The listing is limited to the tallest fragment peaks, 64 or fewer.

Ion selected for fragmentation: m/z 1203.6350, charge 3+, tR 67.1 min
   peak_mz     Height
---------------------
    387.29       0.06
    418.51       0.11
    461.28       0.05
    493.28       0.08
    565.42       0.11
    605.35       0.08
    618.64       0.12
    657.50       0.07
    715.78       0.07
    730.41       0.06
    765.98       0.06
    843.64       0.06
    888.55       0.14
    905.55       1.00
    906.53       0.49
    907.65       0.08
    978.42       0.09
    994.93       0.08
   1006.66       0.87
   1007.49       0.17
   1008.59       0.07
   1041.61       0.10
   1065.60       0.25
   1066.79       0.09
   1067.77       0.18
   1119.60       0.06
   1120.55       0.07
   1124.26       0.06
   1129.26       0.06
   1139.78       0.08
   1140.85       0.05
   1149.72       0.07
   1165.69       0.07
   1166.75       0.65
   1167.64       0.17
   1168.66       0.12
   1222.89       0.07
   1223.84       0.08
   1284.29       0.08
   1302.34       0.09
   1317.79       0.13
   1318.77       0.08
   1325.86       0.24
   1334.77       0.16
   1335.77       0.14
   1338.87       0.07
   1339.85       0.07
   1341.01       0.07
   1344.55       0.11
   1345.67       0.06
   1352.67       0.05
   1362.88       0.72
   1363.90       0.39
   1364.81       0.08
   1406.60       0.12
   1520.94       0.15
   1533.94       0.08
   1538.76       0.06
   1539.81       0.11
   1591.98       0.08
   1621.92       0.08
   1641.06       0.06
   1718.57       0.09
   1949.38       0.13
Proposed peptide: (+304.21)-LEAFTQATPVPLEFVQQAQSLTPQDYNLR [probable]
Modifications: an iTRAQ 8-plex tag on the N-terminus | Formula: C156[13C]7H254N41[15N]O50 | Calculated mass: 3607.8829 Da | Matched intensity: 63% | Backbone bonds with an ion: 10 of 28 | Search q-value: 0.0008 | Protein match: Protein PRRC1 (Prrc1, Q3T1I4) | Residues the ladder does not order: E2-A7, P9-V10, P11-Q16, Q17-A18, Q19-S20, P23-D25, Y26-R29
Fragment assignments:
b1 418.51
y4 565.42
y7-NH3 888.55
y7 905.55
y7 isotope 906.53
y8 1006.66
y8 isotope 1007.49
b7 1065.60
b7 isotope 1066.79
y9 1119.60
y19^2 1124.26
b18-H2O^2 1129.26
b8-NH3 1149.72
b8 1166.75
b8 isotope 1167.64
b21^2 1302.34
y11-NH3 1317.79
y11-NH3 isotope 1318.77
y11 1334.77
y11 isotope 1335.77
b10 1362.88
b10 isotope 1363.90
y13 1533.94

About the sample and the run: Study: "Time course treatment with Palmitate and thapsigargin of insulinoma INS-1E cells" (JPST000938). Taxonomy: Rattus rattus. Sample details: material: INS-1E insulinoma cells; strain: INS-1E. Enzymatic digestion was performed using trypsin. The fragmentation method was CID, and the measurements were made on LTQ Orbitrap Velos. Low-resolution MS/MS; allow 0.5 m/z on fragment masses.